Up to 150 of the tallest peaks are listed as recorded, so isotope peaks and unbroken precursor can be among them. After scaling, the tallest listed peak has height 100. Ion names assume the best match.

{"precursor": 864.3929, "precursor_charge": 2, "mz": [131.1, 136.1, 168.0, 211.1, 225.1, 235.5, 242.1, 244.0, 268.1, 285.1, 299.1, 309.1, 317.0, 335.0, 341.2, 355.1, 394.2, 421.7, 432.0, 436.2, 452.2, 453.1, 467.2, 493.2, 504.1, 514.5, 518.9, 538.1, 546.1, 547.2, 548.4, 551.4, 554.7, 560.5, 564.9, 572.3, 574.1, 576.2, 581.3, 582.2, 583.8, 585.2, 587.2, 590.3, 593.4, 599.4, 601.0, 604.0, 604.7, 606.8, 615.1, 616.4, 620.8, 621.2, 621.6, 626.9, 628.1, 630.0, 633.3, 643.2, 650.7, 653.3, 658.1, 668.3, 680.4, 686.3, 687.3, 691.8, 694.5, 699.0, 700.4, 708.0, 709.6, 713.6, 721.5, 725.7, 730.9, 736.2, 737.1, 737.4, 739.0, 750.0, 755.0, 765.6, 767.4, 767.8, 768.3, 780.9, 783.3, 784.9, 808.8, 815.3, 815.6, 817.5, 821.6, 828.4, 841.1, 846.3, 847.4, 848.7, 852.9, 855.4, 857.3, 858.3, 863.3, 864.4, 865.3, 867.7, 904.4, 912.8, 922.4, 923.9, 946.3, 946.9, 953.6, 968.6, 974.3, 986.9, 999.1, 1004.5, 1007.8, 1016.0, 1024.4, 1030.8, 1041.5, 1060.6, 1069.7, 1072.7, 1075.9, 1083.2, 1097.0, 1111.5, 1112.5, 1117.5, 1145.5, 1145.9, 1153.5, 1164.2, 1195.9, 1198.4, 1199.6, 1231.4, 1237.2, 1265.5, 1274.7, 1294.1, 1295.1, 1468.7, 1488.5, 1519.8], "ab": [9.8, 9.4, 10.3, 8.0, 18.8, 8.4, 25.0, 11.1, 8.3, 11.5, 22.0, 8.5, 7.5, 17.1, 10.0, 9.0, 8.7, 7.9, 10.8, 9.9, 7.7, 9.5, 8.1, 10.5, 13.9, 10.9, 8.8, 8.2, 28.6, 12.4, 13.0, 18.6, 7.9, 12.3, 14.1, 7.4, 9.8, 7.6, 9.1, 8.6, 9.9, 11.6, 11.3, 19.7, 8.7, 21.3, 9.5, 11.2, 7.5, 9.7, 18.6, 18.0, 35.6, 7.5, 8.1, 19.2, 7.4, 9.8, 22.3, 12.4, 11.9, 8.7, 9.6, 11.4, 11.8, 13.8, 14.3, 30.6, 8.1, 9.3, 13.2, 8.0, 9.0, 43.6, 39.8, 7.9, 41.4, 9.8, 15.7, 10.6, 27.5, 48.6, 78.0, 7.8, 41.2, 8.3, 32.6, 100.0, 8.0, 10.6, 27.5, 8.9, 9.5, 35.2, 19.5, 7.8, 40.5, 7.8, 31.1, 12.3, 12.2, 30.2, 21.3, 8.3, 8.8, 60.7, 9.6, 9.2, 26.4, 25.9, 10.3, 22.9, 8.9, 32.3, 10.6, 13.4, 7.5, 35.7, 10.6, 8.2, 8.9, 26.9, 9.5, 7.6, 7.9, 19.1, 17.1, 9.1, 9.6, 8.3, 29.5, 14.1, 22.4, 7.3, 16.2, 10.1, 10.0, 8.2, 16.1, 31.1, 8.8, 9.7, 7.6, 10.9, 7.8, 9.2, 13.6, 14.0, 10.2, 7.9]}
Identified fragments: y5 (593.4), y6 (680.4), y7 (767.4), y9 (1024.4), y10 (1111.5), y11 (1198.4), b2 (242.1), b3 (299.1), y5-NH3 (576.2), b2-NH3 (225.1), b7-H2O (686.3), b7-NH3 (687.3), b8-H2O (846.3), b11-H2O (1117.5), b8-NH3 or y8-NH3 (847.4), p-H2O(2+) (855.4)
Likeliest peptide: LQGAC[Carbamidomethyl]SSC[Carbamidomethyl]PSSTMTLK (prob. 0.90)
Molecular formula: C68H118N20O26S3 | Cleavages seen: 8 of 15 | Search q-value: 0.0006 | From protein: Nitrogen-fixing NifU-like (Tery_3402, Q10Z21) | Neutral mass: 1726.771 Da

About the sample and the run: The analysed material came from Trichodesmium erythraeum IMS101. Recorded for this sample: strain: IMS101. The proteins were cleaved with trypsin. Recorded on Orbitrap Fusion. Fragments were measured at unit resolution, so match them within 0.5 m/z.